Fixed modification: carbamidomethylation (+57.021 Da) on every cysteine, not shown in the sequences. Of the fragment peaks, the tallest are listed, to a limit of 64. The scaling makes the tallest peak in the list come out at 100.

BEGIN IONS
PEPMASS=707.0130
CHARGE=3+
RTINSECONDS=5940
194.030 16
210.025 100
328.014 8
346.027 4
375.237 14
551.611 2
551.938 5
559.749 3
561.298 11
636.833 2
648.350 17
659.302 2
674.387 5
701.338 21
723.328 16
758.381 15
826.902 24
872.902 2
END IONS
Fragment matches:
* 375.237 = y(3)
* 561.298 = y(5)
* 674.387 = y(6)
* 636.833 = y(11)++
* 758.381 = y(13)++
* 826.902 = y(14)++
* 559.749 = b(9)++
* 659.302 = b(11)++
* 723.328 = b(12)++
* 872.902 = b(15)++
* 701.338 = precursor-NH3+++
Proposed peptide: [Gln->pyro-Glu]-QNLQHQDRDAQQIADISR [90%]
Formula: C86H139N31O32
Mass error: -1.4 ppm
Intensity explained: 43%
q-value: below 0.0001
Observed mass: 2118.017 Da

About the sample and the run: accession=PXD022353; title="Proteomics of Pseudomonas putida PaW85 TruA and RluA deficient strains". Taxon: Pseudomonas putida KT2440. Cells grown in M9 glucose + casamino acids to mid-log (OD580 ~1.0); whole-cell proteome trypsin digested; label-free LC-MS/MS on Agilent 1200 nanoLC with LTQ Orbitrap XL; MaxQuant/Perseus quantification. Sample conditions: strain: PaW85 (KT2440 isogenic); material: whole cells; genotype: wild type; medium: M9 glucose + casamino acids; time: mid-log phase. Cleavage enzyme: trypsin. Measured on LTQ Orbitrap XL.